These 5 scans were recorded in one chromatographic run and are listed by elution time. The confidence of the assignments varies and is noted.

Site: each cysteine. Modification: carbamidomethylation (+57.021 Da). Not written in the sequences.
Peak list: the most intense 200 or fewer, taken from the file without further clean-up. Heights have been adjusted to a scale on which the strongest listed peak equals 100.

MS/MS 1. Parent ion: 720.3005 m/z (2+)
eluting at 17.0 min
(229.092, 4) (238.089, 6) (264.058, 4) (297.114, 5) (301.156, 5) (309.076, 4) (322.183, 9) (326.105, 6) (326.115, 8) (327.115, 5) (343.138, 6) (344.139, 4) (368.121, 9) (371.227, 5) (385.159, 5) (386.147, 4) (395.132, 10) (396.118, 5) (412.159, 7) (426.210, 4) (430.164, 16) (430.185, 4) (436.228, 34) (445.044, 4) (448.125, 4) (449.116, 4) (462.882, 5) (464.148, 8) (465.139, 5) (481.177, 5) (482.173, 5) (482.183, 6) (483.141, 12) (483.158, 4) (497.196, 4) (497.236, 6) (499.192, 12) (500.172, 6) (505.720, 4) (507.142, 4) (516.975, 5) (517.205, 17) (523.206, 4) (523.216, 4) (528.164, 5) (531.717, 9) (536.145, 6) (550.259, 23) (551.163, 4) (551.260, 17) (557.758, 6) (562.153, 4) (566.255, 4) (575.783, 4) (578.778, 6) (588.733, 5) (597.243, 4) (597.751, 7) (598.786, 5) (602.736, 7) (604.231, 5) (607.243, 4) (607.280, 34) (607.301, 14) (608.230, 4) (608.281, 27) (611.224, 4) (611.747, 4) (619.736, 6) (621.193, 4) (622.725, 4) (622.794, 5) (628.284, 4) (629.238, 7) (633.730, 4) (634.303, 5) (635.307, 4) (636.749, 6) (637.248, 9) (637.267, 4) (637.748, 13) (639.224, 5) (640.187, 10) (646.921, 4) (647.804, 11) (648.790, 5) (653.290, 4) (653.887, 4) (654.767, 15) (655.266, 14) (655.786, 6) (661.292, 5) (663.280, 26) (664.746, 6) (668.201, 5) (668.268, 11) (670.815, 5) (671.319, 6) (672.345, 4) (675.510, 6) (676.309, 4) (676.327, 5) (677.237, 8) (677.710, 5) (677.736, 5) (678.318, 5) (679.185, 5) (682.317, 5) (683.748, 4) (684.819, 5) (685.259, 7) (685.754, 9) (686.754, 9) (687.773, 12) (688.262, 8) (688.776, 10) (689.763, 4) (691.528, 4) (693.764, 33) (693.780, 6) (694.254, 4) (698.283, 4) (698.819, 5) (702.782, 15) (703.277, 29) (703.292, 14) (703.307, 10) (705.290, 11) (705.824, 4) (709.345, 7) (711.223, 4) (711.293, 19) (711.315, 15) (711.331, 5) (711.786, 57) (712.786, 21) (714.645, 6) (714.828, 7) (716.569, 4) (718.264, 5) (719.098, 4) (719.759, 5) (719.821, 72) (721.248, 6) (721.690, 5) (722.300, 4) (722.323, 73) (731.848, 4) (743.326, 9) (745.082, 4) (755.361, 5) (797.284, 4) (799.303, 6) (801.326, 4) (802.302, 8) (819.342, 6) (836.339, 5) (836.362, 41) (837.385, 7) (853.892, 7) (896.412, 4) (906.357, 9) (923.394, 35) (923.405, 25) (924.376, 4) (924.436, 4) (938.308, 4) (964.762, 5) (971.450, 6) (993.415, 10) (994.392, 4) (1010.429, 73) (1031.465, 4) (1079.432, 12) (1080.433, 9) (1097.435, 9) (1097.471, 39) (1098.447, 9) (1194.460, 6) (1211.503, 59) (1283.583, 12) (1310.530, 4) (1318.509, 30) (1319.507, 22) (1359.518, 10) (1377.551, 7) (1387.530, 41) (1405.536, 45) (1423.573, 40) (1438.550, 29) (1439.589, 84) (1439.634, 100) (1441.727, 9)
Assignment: NNNSSSNN[Deamidated]GNGGFR, 0.85; alternatively NNNSSSNNGN[Deamidated]GGFR, 0.10
Annotation, assuming the first: 322.18 y2, 436.23 y4, 607.30 y6, 722.32 y7, 836.36 y8, 923.39 y9, 1010.43 y10, 505.72 y10++, 1097.47 y11, 1211.50 y12, 663.28 y13++, 229.09 b2, 343.14 b3, 430.16 b4, 517.21 b5, 604.23 b6, 718.26 b7, 705.29 y7-NH3, 819.34 y8-NH3, 906.36 y9-NH3, 993.42 y10-NH3, 497.20 y10-NH3++, 1079.43 y11-H2O, 1194.46 y12-NH3, 597.24 y12-H2O++, 597.75 y12-NH3++, 654.77 y13-NH3++, 326.11 b3-NH3, 412.16 b4-H2O, 499.19 b5-H2O, 500.17 b5-NH3, 711.29 precursor-H2O++, 711.79 precursor-NH3++, 1439.59 precursor, 655.27 y13-NH3++ isotope, 1080.43 y11-H2O isotope

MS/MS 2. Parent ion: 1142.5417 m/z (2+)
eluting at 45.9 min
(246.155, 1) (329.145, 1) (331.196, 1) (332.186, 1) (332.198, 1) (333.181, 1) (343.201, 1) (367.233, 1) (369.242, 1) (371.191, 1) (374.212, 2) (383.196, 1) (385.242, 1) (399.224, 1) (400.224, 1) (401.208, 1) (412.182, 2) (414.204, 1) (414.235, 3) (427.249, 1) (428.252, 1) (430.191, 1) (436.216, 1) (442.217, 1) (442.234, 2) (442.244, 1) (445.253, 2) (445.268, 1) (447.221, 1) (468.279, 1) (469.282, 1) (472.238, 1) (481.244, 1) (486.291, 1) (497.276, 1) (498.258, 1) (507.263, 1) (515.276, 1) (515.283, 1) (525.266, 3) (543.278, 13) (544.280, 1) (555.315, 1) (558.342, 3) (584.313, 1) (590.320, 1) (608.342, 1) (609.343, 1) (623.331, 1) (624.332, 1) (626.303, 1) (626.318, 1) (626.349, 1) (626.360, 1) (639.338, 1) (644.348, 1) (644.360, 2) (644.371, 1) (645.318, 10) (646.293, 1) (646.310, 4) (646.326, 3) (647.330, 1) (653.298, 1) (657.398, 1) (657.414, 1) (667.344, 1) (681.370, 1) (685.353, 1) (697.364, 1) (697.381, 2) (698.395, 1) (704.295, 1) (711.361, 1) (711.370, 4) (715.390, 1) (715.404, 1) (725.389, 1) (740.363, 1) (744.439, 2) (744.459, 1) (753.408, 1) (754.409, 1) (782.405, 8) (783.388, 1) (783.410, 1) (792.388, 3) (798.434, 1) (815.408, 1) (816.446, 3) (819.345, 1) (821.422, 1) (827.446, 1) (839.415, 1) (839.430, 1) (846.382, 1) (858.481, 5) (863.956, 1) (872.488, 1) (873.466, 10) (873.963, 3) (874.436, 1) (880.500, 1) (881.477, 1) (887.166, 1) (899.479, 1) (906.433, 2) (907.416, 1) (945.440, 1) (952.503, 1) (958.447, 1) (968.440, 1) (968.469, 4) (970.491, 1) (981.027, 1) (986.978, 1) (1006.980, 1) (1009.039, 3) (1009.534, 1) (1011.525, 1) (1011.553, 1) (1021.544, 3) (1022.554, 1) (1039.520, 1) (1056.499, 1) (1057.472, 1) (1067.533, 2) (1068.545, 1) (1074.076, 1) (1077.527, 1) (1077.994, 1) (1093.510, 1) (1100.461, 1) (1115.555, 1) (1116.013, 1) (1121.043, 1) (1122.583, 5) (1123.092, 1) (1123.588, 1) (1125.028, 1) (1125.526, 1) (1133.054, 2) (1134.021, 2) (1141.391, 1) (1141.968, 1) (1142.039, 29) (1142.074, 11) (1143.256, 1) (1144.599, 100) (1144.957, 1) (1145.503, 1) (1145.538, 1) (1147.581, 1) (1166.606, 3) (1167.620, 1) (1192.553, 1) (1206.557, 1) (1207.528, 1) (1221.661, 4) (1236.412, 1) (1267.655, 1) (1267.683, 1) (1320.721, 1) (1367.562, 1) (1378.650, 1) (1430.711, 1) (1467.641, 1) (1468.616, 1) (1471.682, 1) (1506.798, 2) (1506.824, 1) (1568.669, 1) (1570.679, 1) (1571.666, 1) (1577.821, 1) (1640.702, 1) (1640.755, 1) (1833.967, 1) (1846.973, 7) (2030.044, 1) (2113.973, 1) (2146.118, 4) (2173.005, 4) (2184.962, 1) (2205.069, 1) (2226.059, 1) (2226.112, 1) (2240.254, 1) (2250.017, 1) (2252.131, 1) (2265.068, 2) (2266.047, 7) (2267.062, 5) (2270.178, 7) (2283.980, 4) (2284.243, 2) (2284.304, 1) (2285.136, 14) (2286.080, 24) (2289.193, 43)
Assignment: GITITSAATTCNWN[Deamidated]FPTDQGK, 0.55; alternatively GITITSAATTCN[Deamidated]WNFPTDQGK, 0.30; alternatively another sequence or form, 0.15
Annotation, assuming the first: 332.20 y3, 447.22 y4, 645.32 y6, 792.39 y7, 907.42 y8, 1207.53 y10, 1367.56 y11, 1468.62 y12, 1640.70 y14, 1057.47 y19++, 385.24 b4, 486.29 b5, 644.36 b7, 715.39 b8, 816.45 b9, 1077.53 b11, 430.19 y4-NH3, 367.23 b4-H2O, 468.28 b5-H2O, 555.32 b6-H2O, 626.35 b7-H2O, 697.38 b8-H2O, 798.43 b9-H2O, 899.48 b10-H2O, 1134.02 precursor-NH3++, 646.33 y6 isotope, 647.33 y6 2nd isotope

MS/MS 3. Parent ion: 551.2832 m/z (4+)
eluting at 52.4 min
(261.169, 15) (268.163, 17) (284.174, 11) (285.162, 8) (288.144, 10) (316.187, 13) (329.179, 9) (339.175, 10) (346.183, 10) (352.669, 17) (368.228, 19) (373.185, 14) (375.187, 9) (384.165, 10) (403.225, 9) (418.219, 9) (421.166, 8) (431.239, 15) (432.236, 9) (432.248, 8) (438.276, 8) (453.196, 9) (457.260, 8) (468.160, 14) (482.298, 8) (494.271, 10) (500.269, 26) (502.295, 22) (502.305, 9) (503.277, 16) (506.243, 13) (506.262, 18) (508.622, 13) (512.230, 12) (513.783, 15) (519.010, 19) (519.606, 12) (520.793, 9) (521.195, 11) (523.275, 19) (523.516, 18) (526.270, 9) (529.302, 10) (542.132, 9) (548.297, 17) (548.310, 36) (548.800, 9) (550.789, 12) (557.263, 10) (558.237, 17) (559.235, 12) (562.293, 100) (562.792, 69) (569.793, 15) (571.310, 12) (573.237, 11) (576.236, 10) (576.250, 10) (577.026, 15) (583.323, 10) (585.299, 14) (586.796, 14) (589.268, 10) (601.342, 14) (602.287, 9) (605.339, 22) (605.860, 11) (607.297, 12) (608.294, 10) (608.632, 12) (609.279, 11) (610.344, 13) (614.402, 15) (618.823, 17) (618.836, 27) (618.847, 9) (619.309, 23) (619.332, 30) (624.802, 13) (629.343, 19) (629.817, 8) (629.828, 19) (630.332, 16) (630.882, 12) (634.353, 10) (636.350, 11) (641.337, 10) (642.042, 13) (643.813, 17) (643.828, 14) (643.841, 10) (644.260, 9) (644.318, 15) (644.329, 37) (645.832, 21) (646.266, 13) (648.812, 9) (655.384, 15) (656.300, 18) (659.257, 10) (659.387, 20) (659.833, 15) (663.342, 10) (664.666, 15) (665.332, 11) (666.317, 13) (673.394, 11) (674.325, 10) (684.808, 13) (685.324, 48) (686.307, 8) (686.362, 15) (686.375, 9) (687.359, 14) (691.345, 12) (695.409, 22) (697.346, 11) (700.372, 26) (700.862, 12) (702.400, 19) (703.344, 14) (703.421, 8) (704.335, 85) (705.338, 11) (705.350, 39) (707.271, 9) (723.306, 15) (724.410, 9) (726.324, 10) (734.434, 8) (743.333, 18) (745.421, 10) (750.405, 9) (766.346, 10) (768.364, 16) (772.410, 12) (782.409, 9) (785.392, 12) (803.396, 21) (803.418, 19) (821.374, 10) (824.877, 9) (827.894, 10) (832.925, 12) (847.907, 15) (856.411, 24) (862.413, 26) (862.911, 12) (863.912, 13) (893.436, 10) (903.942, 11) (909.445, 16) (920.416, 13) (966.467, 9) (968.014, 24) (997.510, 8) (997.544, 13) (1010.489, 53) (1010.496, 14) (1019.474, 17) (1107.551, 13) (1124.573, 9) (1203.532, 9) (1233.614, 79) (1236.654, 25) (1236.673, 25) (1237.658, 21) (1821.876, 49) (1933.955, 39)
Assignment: not identified

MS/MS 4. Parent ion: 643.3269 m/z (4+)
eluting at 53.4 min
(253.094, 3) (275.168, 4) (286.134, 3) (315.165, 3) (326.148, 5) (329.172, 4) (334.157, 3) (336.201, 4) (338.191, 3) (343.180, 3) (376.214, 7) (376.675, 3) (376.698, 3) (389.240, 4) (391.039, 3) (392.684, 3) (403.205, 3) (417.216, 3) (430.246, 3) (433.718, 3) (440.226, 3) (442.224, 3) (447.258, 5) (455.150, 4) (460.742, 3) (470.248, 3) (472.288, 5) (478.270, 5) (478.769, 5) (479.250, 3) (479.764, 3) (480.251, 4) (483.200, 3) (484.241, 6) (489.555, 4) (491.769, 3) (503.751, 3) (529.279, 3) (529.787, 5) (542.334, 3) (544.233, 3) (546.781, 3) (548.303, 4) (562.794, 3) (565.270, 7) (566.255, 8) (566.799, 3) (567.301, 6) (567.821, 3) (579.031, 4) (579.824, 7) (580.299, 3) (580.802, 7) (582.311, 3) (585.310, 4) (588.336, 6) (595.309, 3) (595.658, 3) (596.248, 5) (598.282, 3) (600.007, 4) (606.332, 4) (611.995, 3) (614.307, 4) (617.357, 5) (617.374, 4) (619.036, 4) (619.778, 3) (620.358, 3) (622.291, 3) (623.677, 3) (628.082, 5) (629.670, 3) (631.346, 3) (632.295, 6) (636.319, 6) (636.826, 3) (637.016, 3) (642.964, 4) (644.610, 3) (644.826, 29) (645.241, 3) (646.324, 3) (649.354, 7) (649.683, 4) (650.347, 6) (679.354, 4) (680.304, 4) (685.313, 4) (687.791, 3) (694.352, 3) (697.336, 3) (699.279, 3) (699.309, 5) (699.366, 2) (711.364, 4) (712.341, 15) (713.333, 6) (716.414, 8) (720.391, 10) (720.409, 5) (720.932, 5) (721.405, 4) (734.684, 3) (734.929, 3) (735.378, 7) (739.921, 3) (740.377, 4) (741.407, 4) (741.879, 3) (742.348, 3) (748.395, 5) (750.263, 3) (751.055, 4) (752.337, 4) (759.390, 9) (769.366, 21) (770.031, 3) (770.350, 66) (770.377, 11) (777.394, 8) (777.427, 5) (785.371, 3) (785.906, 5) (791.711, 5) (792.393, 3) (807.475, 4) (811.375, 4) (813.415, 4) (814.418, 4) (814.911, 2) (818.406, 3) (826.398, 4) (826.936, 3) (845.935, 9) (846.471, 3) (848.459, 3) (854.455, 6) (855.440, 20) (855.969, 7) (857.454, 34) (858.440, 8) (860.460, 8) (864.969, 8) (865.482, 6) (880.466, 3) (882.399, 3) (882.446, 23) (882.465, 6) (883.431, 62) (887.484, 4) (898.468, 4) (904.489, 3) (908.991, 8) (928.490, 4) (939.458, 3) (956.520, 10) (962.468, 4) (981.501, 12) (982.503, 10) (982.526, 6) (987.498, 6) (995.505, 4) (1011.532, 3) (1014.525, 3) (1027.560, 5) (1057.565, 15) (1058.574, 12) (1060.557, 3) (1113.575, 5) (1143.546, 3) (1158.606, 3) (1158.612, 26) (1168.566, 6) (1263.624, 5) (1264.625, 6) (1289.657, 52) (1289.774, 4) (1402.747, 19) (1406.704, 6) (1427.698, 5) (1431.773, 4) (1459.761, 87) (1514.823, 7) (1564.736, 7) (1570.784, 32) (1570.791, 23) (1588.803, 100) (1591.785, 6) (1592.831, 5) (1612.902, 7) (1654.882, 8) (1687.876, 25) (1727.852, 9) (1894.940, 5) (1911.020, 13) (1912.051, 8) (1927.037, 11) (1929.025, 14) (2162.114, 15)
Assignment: VVHDN[Deamidated]FGIVEGLMTTVHATTATQK, 0.85; alternatively another sequence or form, 0.15
Annotation: 275.17 y2, 376.21 y3, 447.26 y4, 548.30 y5, 649.35 y6, 720.39 y7, 857.45 y8, 956.52 y9, 478.77 y9++, 1057.57 y10, 529.28 y10++, 1158.61 y11, 1289.66 y12, 1402.75 y13, 1459.76 y14, 1588.80 y15, 1687.88 y16, 1060.56 y20++, 336.20 b3, 566.26 b5, 713.33 b6, 770.35 b7, 883.43 b8, 442.22 b8++, 1168.57 b11, 631.35 y6-H2O, 470.25 y9-NH3++, 636.32 y12-H2O++, 1570.79 y15-H2O, 785.91 y15-H2O++, 752.34 b7-H2O, 376.68 b7-H2O++, 1263.62 b12-H2O, 1264.63 b12-NH3, 855.44 a8, 253.09 internal HD, 403.21 internal GLMT, 636.83 y12-H2O++ isotope, 1058.57 y10 isotope

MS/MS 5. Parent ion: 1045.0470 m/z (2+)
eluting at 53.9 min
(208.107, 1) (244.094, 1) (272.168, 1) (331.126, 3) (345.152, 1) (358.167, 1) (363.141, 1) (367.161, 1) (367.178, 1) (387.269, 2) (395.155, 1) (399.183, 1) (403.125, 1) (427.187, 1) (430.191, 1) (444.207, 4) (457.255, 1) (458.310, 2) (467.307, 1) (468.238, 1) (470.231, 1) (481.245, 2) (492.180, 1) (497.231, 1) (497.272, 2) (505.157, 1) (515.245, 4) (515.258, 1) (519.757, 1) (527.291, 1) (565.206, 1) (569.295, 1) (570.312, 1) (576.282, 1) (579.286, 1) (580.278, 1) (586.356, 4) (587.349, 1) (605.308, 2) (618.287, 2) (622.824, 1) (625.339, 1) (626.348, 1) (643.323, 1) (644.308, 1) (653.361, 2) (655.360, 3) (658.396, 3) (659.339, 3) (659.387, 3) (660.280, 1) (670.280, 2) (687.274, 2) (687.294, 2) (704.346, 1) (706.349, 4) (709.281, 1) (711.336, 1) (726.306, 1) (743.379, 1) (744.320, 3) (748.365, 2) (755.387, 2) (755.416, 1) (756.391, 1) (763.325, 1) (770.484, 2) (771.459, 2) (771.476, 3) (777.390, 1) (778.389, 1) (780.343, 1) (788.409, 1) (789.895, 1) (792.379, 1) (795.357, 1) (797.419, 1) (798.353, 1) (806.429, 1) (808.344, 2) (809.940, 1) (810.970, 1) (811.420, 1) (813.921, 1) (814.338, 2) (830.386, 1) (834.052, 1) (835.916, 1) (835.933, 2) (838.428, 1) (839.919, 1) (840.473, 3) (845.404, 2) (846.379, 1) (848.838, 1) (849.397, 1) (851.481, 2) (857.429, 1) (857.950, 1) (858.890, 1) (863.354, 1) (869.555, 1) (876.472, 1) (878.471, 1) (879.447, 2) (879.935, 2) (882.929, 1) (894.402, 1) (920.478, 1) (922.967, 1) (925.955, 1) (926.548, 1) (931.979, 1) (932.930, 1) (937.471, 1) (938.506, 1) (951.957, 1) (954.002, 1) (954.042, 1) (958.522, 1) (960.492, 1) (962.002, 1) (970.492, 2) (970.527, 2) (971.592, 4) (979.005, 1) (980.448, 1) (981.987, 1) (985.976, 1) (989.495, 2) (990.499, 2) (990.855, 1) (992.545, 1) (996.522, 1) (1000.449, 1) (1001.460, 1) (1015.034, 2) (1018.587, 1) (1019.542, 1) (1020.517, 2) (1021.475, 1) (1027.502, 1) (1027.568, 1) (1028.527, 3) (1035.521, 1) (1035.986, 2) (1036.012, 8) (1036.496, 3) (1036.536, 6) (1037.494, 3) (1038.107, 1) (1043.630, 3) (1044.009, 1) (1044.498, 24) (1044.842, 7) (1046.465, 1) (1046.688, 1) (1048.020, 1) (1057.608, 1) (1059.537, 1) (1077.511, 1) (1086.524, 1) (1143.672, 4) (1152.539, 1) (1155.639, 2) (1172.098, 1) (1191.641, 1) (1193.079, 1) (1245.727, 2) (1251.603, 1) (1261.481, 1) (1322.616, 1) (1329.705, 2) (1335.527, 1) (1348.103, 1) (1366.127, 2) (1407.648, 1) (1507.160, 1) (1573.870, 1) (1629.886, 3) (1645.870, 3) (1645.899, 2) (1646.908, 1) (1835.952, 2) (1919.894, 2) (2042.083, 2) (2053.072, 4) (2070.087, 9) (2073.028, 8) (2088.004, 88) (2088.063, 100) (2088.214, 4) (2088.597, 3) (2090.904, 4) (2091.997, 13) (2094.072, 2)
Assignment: TNDIAGDGTTTATVLAQ[Deamidated]AIVR, 0.90
Annotation: 387.27 y3, 458.31 y4, 587.35 y5, 658.40 y6, 771.48 y7, 971.59 y9, 1143.67 y11, 1645.87 y17, 331.13 b3, 444.21 b4, 515.25 b5, 687.29 b7, 744.32 b8, 427.19 b4-NH3, 497.23 b5-H2O, 670.28 b7-NH3, 726.31 b8-H2O, 1036.54 precursor-NH3++

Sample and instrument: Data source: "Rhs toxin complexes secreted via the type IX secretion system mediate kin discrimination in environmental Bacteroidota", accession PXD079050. organism=Chryseobacterium nematophagum. Sample conditions: material: culture supernatant (secreted proteins); time: overnight culture; extract: TCA precipitation. Peptides were produced with trypsin as the protease. Tandem mass spectra were obtained on timsTOF HT.